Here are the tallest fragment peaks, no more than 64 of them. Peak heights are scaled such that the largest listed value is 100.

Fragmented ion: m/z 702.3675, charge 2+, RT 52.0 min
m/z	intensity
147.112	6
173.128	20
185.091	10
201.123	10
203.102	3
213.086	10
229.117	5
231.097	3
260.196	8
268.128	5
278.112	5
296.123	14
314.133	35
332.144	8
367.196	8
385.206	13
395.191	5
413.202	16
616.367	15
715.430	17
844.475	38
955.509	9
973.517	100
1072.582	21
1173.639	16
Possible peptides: {"ETTVEEVNEILK": 0.99}
Molecular formula: C60H102N14O24
Precursor mass error: +0.9 ppm
Intensity explained: 85%
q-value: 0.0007
Observed mass: 1402.720 Da
Fragment matches:
y_1	147.112
y_2	260.196
y_5	616.367
y_6	715.430
y_7	844.475
y_8	973.517
y_9	1072.582
y_10	1173.639
b_2	231.097
b_3	332.144
y_8-H2O	955.509
b_2-H2O	213.086
b_3-H2O	314.133
b_4-H2O	413.202
a_2	203.102
internal-TV-CO	173.128
internal-TV	201.123
internal-VE	229.117

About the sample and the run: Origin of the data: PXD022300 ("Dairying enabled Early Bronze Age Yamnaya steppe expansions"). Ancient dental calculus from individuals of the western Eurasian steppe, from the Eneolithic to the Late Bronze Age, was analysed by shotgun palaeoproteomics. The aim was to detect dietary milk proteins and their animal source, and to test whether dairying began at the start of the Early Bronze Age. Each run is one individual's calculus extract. Digestion protease: trypsin. MS used: Q Exactive HF.